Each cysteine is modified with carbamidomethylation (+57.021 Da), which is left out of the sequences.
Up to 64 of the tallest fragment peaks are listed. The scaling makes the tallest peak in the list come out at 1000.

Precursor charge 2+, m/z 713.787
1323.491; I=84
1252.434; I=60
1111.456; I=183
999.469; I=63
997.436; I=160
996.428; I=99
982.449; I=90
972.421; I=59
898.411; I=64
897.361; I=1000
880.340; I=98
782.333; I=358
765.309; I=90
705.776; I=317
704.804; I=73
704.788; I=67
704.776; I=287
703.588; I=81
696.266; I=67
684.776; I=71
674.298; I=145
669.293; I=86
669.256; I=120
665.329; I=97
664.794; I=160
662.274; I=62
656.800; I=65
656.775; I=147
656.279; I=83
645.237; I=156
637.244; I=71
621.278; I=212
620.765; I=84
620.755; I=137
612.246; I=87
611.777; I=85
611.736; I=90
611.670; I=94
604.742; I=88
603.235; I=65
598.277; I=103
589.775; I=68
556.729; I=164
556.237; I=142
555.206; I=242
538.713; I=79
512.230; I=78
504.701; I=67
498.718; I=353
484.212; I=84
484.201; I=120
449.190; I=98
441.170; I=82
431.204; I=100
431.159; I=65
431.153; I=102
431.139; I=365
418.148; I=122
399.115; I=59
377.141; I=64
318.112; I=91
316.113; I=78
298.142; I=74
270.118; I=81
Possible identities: {"DAEDVDLNHY(+79.97)R": "near certain"}
Molecular formula: C56H84N17O25P | Calculated mass: 1425.5562 Da | Intensity explained: 51% | Backbone bonds with an ion: 10 of 10 | Source protein: Protein phosphatase 1 regulatory subunit 7 (PPP1R7, Q15435) | Residues: 77-87 | Observed mass: 1425.559 Da
Identified fragments: 316.11 b3; 418.15 y2; 431.14 b4; 449.19 y6²⁺; 498.72 y7²⁺; 555.21 y3; 556.24 y8²⁺; 612.25 y9-NH3²⁺; 620.76 y9²⁺; 645.24 b6; 656.28 y10²⁺; 664.79 p-H3PO4²⁺; 669.26 y4; 704.78 p-H2O²⁺; 765.31 y5-NH3; 782.33 y5; 880.34 y6-NH3; 897.36 y6; 996.43 y7; 1111.46 y8; 1252.43 b10

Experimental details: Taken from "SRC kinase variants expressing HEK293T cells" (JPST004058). The sample was taken from Homo sapiens. Experimental condition: strain: HEK293T; material: cell lysate; extract: TiO2 phosphopeptide enrichment. Protease: trypsin.